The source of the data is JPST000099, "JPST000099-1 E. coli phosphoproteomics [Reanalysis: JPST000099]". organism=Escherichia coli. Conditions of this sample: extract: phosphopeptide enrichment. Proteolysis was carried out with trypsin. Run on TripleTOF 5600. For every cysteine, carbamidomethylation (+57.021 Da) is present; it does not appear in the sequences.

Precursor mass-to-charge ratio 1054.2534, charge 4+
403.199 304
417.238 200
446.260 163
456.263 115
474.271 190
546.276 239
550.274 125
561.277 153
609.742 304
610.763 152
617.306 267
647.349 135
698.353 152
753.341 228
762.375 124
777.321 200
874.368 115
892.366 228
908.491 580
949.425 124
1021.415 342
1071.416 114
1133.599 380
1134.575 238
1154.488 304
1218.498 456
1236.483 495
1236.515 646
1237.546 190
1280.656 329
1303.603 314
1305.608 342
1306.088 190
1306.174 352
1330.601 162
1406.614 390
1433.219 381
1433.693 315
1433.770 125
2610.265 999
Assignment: RM(ox)IEACDENTIGVVPTFGVTYTGNYEFPQPLHDALDK - 90%
PTMs: oxidation on M2
Elemental formula: C186H281N47O61S2
Matched peaks:
| m/z | ion |
|---|---|
| 446.260 | y4 |
| 561.277 | y5 +D |
| 698.353 | y6 +H |
| 908.491 | y8 +PL |
| 1133.599 | y10 +PQ |
| 1280.656 | y11 +F |
| 2610.265 | y23 |
| 1305.608 | y23++ |
| 1433.219 | y26++ +GVV |
| 546.276 | b4 |
| 617.306 | b5 +A |
| 892.366 | b7 +CD |
| 1021.415 | b8 +E |
| 1236.483 | b10 +NT |
| 1406.614 | b12 +IG |
| 753.341 | b13++ +V |
| 874.368 | b7-H2O |
| 1218.498 | b10-H2O |
| 609.742 | b10-H2O++ |
| 403.199 | internal PTFG |
| 647.349 | internal PLHDAL |